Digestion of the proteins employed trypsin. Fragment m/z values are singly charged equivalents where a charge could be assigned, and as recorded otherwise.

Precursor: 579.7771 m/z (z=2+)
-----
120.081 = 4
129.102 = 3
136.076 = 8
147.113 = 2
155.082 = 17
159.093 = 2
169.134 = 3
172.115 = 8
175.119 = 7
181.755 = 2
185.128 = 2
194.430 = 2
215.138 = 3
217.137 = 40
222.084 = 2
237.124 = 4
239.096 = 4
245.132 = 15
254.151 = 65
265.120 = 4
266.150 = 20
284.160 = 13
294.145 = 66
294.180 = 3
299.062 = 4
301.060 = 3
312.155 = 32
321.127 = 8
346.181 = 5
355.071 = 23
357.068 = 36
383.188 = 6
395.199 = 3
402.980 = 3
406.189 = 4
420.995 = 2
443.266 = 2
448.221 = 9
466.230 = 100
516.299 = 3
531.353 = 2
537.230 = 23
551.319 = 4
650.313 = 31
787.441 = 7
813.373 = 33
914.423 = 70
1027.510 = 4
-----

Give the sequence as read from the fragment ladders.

Precursor m/z 579.7771, charge 2+, neutral mass 1157.540 Da.

y ions: C-terminus first, starting mass water plus a proton (19.018):
y1 175.119: +156.101 = R
y3 406.189: +231.070 = tentatively A + C(+57.02), order unknown
y4 537.230: +131.041 = M
y5 650.313: +113.083 = L/I
y6 813.373: +163.060 = Y
y7 914.423: +101.050 = T
y8 1027.510: +113.087 = L/I
What is left from the last y ion to MH+: 131.04 = M

b ions: N-terminus first, starting mass one proton (1.007):
b2 245.132: +244.125 = tentatively F + P, or L/I + M, order unknown
b3 346.181: +101.049 = T

Result: MLTYLM[gap 231.070]R, incomplete where a mass is shown. L stands for leucine or isoleucine, which have the same mass.

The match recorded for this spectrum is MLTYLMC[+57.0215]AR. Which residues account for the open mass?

Gap 231.070 -> C[+57.0215]A (231.068)
The peptide's calculated mass is 1157.540 Da.

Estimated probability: 0.99
Peaks accounted for: 914.423 = y7 | 217.137 = a2 | 813.373 = y6 | 650.313 = y5 | 537.230 = y4 | 245.132 = b2 | 136.076 = imm. Y | 175.119 = y1 | 346.181 = b3 | 1027.510 = y8 | 406.189 = y3